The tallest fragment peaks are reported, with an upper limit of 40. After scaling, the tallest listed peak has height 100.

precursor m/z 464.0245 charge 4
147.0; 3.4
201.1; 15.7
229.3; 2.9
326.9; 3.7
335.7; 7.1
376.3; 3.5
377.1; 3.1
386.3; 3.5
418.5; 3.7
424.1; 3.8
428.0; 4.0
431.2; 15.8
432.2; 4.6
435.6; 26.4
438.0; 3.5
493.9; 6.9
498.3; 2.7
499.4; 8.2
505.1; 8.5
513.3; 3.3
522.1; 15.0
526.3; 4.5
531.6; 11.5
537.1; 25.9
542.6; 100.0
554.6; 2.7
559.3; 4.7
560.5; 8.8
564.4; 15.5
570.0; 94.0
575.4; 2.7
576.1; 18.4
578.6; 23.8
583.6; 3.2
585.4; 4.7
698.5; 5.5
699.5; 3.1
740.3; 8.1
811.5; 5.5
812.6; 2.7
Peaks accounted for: 147.0 = y1; 201.1 = a2; 229.3 = b2; 431.2 = y3; 432.2 = y3 iso1; 498.3 = b4; 522.1 = y8(2+); 542.6 = y13(3+); 559.3 = y4; 570.0 = b14(3+); 578.6 = y9(2+); 585.4 = b5; 698.5 = b6; 699.5 = b6 iso1; 811.5 = b7; 812.6 = b7 iso1
Peptide: DLLRSIIKNQLKFHQ 99%
Molecular formula: C84H141N25O22
Theoretical neutral mass: 1852.0683 Da
Mass error: +0.3 ppm
Intensity explained: 61%
Cleavages seen: 8 of 14
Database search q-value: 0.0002
Taxon: Schizosaccharomyces pombe
Observed mass: 1852.069 Da
Stretches of unproven order: D1-L2, L3-R4, K8-L11, F13-H14

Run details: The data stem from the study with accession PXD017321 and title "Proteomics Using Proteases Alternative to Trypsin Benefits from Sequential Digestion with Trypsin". This one is from Schizosaccharomyces pombe OY26. Experimental condition: strain: oy26; material: whole cell lysate; extract: in-gel digest with AspN. The protein sample was treated with Asp-N for digestion. Data were collected with CID fragmentation on LTQ Orbitrap Elite. Fragment tolerance: 0.5 m/z.